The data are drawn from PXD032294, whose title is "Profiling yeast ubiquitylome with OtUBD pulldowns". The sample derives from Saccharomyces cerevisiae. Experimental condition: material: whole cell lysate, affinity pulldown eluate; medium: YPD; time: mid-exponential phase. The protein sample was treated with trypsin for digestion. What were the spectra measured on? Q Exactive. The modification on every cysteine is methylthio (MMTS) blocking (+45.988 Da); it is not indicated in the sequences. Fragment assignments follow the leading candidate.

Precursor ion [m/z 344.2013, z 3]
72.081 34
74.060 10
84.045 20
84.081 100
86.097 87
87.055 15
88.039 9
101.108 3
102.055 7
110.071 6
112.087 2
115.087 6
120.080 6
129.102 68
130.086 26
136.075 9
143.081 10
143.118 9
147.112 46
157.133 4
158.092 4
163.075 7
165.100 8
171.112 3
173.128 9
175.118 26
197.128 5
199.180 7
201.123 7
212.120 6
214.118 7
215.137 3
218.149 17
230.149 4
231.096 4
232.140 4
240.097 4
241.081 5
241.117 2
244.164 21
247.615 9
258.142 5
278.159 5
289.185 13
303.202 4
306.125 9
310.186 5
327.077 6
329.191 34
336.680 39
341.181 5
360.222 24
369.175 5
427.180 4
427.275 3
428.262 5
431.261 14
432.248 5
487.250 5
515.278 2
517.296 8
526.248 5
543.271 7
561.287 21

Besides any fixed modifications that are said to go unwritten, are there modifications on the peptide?
No, there is none to report.

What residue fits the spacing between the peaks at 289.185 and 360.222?
The gap comes to 71.037. The residue that fits is alanine (A), residue mass 71.037.

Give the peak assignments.
ion	m/z
y1 +K	147.112
y1^2+	74.060
y2 +A	218.149
y3 +A	289.185
y4 +A	360.222
y5 +A	431.261
b2 +TK	230.149
b4 +EQ	487.250
y1-H2O	129.102
y1-NH3	130.086
y2-NH3	201.123
b3-H2O	341.181
int(AAA)	214.118
immonium E-H2O	84.045
immonium K-NH3	84.081
immonium L/I	86.097
immonium K	101.108
immonium E	102.055

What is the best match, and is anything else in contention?
TKEQLAAAAK, probability 99%